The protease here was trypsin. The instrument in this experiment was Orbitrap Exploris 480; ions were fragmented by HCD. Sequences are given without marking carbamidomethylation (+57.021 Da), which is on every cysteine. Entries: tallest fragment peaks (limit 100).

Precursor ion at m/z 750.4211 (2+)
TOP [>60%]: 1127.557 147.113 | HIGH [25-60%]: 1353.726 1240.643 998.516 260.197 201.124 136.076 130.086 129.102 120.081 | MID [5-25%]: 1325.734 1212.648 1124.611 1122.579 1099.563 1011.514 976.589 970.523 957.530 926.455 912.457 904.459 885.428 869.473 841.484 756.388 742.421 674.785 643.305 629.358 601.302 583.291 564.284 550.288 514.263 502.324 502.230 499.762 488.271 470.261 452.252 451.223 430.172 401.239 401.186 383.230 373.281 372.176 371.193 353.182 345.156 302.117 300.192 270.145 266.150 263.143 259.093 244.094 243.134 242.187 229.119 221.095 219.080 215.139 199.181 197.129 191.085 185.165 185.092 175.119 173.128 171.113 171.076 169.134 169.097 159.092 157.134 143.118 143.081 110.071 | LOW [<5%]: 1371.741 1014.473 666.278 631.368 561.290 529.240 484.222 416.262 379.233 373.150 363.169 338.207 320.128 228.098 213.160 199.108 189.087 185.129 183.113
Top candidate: IERDELLEELLK
Match probability: 99%
Modified residues: none
Theoretical neutral mass: 1498.8243 Da
Explained intensity: 48%
Bonds covered: 9 of 11
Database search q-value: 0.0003
Order not shown by the fragments: I1-E2, R3-D4
Fragment matches: 147.113 [y1], 260.197 [y2], 373.281 [y3], 502.324 [y4], 631.368 [y5], 629.358 [y10 2+], 243.134 [b2], 514.263 [b4], 643.305 [b5], 756.388 [b6], 869.473 [b7], 998.516 [b8], 499.762 [b8 2+], 1127.557 [b9], 564.284 [b9 2+], 1240.643 [b10], 1353.726 [b11], 129.102 [y1-H2O], 130.086 [y1-NH3], 242.187 [y2-H2O], 215.139 [a2], 841.484 [a7], 970.523 [a8], 1099.563 [a9], 1212.648 [a10], 1325.734 [a11], 372.176 [int LEE]